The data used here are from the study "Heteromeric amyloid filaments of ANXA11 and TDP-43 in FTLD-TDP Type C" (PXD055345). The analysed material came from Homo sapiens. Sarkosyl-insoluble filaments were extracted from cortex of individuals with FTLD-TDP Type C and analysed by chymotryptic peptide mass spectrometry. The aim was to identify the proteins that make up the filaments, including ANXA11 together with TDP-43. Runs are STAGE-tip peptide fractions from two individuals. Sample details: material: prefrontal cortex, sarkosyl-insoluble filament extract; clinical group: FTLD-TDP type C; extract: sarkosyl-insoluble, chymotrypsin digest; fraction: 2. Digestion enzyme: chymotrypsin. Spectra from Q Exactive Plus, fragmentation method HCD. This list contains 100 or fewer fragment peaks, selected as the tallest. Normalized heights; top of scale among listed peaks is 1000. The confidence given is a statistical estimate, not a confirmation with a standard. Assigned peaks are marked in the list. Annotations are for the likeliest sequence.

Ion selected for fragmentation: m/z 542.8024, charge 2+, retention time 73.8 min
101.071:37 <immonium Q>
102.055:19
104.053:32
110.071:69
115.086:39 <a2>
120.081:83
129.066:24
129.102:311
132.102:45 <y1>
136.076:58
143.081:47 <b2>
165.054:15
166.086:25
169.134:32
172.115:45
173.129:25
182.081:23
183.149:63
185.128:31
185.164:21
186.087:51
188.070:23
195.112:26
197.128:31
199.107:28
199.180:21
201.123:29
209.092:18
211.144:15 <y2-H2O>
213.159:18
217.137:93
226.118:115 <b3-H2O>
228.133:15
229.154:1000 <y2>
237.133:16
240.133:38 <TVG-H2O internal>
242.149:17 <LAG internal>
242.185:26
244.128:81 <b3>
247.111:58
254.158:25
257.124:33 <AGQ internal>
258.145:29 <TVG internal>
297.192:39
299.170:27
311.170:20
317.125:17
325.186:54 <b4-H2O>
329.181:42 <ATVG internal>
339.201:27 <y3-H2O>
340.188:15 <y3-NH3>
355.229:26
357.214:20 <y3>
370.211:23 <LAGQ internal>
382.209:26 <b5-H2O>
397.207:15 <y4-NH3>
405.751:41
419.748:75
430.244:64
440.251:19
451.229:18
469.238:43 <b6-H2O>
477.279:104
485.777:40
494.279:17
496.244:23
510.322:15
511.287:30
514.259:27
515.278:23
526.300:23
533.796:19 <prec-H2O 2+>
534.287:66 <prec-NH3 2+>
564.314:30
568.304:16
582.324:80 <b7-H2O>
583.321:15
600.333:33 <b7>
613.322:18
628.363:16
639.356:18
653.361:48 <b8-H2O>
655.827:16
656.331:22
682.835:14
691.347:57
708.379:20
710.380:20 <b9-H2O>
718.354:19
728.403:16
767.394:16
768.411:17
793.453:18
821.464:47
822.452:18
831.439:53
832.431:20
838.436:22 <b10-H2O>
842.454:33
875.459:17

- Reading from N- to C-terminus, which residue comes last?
  Leucine or isoleucine, written L/I.

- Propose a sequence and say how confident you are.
  * AATVGSLAGQPL: almost certain, 99%

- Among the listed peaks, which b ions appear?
  b2, b3 and b7.

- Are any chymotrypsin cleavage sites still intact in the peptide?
  1; cleavage was missed after L7.

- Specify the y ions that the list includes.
  y1, y2 and y3.

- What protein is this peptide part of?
  Apolipoprotein E (APOE, P02649), residues 210 to 221.